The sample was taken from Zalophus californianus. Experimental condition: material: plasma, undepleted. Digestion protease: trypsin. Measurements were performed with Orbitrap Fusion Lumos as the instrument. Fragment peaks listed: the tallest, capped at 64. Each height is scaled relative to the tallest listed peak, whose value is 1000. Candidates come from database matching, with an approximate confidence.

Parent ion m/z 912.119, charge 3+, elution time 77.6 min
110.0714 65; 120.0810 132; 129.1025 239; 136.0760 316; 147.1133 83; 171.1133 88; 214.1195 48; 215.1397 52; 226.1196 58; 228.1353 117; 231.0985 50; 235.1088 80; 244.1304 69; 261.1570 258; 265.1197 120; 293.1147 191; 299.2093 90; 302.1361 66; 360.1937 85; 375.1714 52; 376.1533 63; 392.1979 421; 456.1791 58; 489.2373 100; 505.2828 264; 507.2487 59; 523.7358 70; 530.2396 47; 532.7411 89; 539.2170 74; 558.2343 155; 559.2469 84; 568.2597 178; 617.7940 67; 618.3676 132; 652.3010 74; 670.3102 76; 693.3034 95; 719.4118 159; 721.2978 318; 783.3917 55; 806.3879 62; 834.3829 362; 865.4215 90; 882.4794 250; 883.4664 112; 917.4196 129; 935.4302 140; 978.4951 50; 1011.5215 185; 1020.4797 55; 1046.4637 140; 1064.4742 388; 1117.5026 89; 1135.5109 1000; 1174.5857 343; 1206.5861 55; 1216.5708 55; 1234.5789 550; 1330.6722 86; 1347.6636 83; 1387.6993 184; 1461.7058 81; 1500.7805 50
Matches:
* DFGTHYITEAVLGGVYEYTLIMNK (0.99)
Elemental formula: C126H188N28O38S; Calculated mass: 2733.3360 Da; Share of listed intensity explained: 89%; Backbone bonds with an ion: 19 of 23; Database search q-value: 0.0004; Protein's organism: Zalophus californianus; Measured neutral mass: 2733.335 Da
Peak identities:
ion	m/z
imm H	110.0714
imm F	120.0810
y1-H2O	129.1025
imm Y	136.0760
y1	147.1133
int. AV	171.1133
int. GGV	214.1195
int. IT	215.1397
int. LGG	228.1353
int. TE	231.0985
a2	235.1088
y2-NH3	244.1304
y2	261.1570
int. YT	265.1197
int. YE	293.1147
int. TEA	302.1361
y3-NH3	375.1714
y3	392.1979
int. YEY	456.1791
y4	505.2828
int. YITE	507.2487
b9-H2O++	523.7358
a5	530.2396
b9++	532.7411
b5	558.2343
b10++	568.2597
b11++	617.7940
y5	618.3676
a6	693.3034
y6	719.4118
b6	721.2978
a7	806.3879
b7	834.3829
y7	882.4794
b8-H2O	917.4196
b8	935.4302
y8	1011.5215
b9-H2O	1046.4637
b9	1064.4742
b10-H2O	1117.5026
b10	1135.5109
y9	1174.5857
a11	1206.5861
b11-H2O	1216.5708
b11	1234.5789
y11	1330.6722
b12	1347.6636
y12	1387.6993
b14	1461.7058
y13	1500.7805